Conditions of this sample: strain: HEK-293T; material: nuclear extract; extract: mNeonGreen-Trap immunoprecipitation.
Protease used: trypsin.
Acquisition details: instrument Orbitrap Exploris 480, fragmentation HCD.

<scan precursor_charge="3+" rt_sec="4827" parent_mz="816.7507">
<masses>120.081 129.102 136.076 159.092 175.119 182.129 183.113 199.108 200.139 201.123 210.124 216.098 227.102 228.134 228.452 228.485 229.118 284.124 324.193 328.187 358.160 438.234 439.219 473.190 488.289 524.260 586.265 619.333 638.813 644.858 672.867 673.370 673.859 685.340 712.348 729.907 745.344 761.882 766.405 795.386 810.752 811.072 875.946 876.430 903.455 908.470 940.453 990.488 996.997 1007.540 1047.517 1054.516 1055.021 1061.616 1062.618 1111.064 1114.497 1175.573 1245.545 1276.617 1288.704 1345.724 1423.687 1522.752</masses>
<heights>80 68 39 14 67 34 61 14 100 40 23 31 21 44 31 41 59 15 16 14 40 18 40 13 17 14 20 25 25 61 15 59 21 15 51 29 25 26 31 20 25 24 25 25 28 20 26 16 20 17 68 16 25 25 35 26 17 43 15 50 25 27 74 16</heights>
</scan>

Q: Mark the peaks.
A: y1 (175.12), y4 (488.29), y5 (619.33), y6 (766.41), y7 (903.46), y8 (990.49), y9 (1047.52), y9 2+ (524.26), y10 (1175.57), y11 (1276.62), y11 2+ (638.81), y12 (1423.69), y12 2+ (712.35), y13 (1522.75), y13 2+ (761.88), y15 2+ (875.95), y16 2+ (940.45), y17 2+ (997.00), y18 2+ (1054.52), y19 2+ (1111.06), b2 (228.13), b2-H2O (210.12), b3-NH3 (324.19), b4-H2O (438.23), b4-NH3 (439.22), b7-H2O (795.39), b8-H2O (908.47), b9-H2O (1007.54), a2 (200.14), p-H2O 3+ (810.75), p-NH3 3+ (811.07), internal LD-CO (201.12), internal LD (229.12), internal VLD (328.19), internal DLE (358.16), internal DLED (473.19), imm(F) (120.08), y18 2+ 13C (1055.02)

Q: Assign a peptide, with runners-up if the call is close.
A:
- QVLDLEDLVFTQGSHFMANKR (99%)

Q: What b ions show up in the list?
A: b2.

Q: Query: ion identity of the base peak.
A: Peak at m/z 200.139, assigned a2: the first 2 residues (QV), charge 1+, minus CO.